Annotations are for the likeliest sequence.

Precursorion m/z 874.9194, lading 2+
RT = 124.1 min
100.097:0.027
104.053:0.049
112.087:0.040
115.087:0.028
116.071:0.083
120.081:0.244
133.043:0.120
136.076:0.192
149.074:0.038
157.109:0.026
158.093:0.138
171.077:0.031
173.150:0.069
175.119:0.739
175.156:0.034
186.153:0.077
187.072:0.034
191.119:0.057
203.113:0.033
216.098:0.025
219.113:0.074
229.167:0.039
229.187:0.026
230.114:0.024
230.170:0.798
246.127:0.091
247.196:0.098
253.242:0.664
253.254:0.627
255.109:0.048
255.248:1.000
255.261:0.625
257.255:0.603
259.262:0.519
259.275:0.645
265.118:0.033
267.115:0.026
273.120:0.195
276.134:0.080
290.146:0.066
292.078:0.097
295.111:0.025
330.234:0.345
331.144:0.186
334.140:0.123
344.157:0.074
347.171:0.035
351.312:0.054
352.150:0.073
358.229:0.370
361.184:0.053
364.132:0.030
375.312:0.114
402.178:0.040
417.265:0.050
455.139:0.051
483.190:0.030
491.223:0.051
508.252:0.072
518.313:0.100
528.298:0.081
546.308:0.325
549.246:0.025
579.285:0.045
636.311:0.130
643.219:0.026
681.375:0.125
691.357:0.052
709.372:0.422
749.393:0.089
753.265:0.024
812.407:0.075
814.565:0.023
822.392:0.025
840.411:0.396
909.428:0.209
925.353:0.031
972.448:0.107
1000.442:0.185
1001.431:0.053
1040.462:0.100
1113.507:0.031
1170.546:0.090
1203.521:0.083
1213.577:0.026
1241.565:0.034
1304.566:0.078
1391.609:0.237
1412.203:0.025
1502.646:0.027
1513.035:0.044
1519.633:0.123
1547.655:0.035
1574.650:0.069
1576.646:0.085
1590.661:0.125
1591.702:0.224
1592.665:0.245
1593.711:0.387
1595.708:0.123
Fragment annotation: 175.119 = y1 +R, 290.146 = y2 +D, 361.184 = y3 +A, 508.252 = y4 +F, 579.285 = y5 +A, 636.311 = y6 +G, 749.393 = y7 +L, 909.428 = y8 +C(cam), 1040.462 = y9 +M, 1203.521 = y10 +Y, 1304.566 = y11 +T, 1391.609 = y12 +S, 358.229 = b1 +(tmt)-Q, 546.308 = b3 +ST, 709.372 = b4 +Y, 840.411 = b5 +M, 1000.442 = b6 +C(cam), 1170.546 = b8 +LG, 157.109 = y1-H2O, 158.093 = y1-NH3, 273.120 = y2-NH3, 344.157 = y3-NH3, 491.223 = y4-NH3, 528.298 = b3-H2O, 691.357 = b4-H2O, 822.392 = b5-H2O, 330.234 = a1, 417.265 = a2, 518.313 = a3, 681.375 = a4, 972.448 = a6, 276.134 = int GAF, 331.144 = int C(cam)LG, 334.140 = int FAD, 347.171 = int GAFA, 352.150 = int STY, 402.178 = int C(cam)LGA, 455.139 = int YMC(cam), 483.190 = int STYM, 104.053 = Imm-M, 112.087 = Imm-R-NH3, 120.081 = Imm-F, 133.043 = Imm-C(cam), 136.076 = Imm-Y, 230.170 = intact tag
Peptide matches:
- (tmt)-QSTYMC(cam)LGAFADR [0.99]
Formula: C72[13C]4H118N19[15N]O23S2 | Calculated mass: 1747.8225 Da | Error: +1.0 ppm | Intensity explained: 48% | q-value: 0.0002 | Measured neutral mass: 1747.824 Da

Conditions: In terms of species, the sample is from Mytilus galloprovincialis. Proteins were digested with trypsin. MS used: LTQ Orbitrap Elite.